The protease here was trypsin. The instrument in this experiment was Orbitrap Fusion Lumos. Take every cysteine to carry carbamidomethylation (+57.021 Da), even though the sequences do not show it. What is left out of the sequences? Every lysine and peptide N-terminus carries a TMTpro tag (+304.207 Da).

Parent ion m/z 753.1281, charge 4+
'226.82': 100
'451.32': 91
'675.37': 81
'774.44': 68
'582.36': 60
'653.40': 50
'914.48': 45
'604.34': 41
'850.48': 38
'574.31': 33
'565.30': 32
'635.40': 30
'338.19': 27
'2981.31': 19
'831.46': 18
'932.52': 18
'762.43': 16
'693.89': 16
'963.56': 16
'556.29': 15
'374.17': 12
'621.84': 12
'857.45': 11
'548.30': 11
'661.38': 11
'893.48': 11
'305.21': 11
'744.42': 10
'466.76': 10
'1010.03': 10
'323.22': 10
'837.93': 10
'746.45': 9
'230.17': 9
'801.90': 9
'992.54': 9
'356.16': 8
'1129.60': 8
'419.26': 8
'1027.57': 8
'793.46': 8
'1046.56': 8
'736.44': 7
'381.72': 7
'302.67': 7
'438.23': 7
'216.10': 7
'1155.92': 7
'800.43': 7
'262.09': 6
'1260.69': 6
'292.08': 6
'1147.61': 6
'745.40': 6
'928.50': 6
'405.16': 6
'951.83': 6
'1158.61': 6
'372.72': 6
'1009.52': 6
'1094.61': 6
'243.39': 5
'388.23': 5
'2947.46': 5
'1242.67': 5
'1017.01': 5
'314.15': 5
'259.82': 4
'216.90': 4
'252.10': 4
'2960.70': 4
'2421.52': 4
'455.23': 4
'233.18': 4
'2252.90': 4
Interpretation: NGQAVGTNTIGSSEACMLGGM[Oxidation]AMK (very likely)
Chemical formula: C110[13C]14H211N31[15N]4O42S4
Precursor mass error: +4.9 ppm
Share of listed intensity explained: 55%
Cleavages seen: 17 of 23
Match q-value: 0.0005
Neutral mass: 3008.483 Da
Order not shown by the fragments: G2-Q3, G11-C16
Ion assignments: 216.10 internal-TN; 262.09 internal-GGM[Oxidation]; 292.08 internal-CM; 305.21 whole tag; 374.17 internal-GTNT; 405.16 internal-CML; 419.26 b1; 451.32 y1; 582.36 y2; 604.34 b3; 653.40 y3; 675.37 b4; 736.44 y4-CH4SO; 746.45 a5; 774.44 b5; 800.43 y4; 831.46 b6; 850.48 y6-CH4SO; 857.45 y5; 914.48 y6; 932.52 b7; 963.56 y7-CH4SO; 1027.57 y7; 1046.56 b8; 1094.61 y8-CH4SO; 1129.60 b9-H2O; 1147.61 b9; 1158.61 y8; 1242.67 b10-H2O; 1260.69 b10